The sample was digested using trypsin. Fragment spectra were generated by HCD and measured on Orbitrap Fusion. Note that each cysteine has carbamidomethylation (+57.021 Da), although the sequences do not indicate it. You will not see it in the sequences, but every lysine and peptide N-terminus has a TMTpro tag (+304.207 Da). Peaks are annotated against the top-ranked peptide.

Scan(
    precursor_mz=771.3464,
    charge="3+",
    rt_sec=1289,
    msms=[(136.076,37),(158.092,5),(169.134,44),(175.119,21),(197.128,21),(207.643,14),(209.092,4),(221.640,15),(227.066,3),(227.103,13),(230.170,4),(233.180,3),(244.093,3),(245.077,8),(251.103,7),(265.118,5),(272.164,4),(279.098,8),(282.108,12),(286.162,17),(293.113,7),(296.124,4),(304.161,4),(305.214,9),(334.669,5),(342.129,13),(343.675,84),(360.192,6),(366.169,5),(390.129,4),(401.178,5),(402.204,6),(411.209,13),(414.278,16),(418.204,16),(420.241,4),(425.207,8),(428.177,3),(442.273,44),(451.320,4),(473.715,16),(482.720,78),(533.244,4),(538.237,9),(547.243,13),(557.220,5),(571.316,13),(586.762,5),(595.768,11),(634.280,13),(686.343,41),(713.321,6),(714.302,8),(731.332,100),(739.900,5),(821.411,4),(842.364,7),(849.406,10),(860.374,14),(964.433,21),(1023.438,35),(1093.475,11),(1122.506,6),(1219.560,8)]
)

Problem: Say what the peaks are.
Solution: 175.119 is y1; 304.161 is y2; 418.204 is y3; 547.243 is y4; 634.280 is y5; 731.332 is y6; 366.169 is y6^2+; 860.374 is y7; 1023.438 is y8; 1122.506 is y9; 1219.560 is y10; 442.273 is b1; 221.640 is b1^2+; 571.316 is b2; 286.162 is b2^2+; 686.343 is b3; 343.675 is b3^2+; 849.406 is b4; 425.207 is b4^2+; 964.433 is b5; 482.720 is b5^2+; 1093.475 is b6; 595.768 is b7^2+; 158.092 is y1-NH3; 401.178 is y3-NH3; 265.118 is y4-H2O^2+; 713.321 is y6-H2O; 714.302 is y6-NH3; 842.364 is y7-H2O; 334.669 is b3-H2O^2+; 473.715 is b5-H2O^2+; 538.237 is b6-H2O^2+; 586.762 is b7-H2O^2+; 414.278 is a1; 821.411 is a4; 169.134 is internal PV-CO; 197.128 is internal PV; 209.092 is internal EP-H2O; 227.066 is internal ED-H2O; 227.103 is internal EP; 244.093 is internal EN; 245.077 is internal ED; 251.103 is internal DY-CO; 279.098 is internal DY; 293.113 is internal YE; 342.129 is internal DEP; 360.192 is internal PVY; 428.177 is internal PSEN; 557.220 is internal PSENE; 136.076 is Y immonium; 305.214 is whole tag

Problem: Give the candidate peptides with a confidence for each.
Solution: HEDYDEPVYEPSENER
How sure: 0.99